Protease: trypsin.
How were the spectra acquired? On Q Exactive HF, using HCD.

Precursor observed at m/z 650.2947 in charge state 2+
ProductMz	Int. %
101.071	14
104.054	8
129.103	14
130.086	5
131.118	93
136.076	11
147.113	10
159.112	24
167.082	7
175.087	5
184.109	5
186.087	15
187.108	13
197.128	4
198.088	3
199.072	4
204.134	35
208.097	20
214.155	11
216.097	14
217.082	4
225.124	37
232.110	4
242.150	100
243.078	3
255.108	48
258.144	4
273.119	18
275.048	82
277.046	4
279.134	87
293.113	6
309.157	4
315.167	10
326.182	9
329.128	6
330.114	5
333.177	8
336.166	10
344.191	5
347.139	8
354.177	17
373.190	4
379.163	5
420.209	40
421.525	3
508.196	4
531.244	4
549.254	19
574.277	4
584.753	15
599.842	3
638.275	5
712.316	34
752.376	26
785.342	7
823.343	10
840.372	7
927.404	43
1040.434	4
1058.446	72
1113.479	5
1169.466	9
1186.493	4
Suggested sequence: LQMSQYESEGK (99%)
Mods: none
Formula: C54H86N14O21S
Calculated monoisotopic mass: 1298.5813 Da
Error: -4.9 ppm
Matched intensity: 52%
Cleavages seen: 9 of 10
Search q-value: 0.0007
Observed mass: 1298.575 Da
Order not shown by the fragments: L1-Q2
Peaks accounted for: b2 at 242.150 | y9 at 1058.446 | y8 at 927.404 | y4 at 420.209 | b2-NH3 at 225.124 | y2 at 204.134 | y6 at 712.316 | y5 at 549.254 | y10-H2O++ at 584.753 | imm(Q) at 101.071 | int. SQ at 216.097 | y1-H2O at 129.103 | y2-NH3 at 187.108 | imm(Y) at 136.076 | a2 at 214.155 | y7-NH3 at 823.343 | y1 at 147.113 | y3-H2O at 315.167 | int. QMS at 347.139 | imm(M) at 104.054 | y3 at 333.177 | y7 at 840.372 | int. QMS-H2O at 329.128 | int. YE at 293.113 | y1-NH3 at 130.086 | int. SQY at 379.163 | y9-H2O at 1040.434 | int. ES-H2O at 199.072 | b3 at 373.190 | y5-H2O at 531.244 | int. ES at 217.082 | int. SQ-H2O at 198.088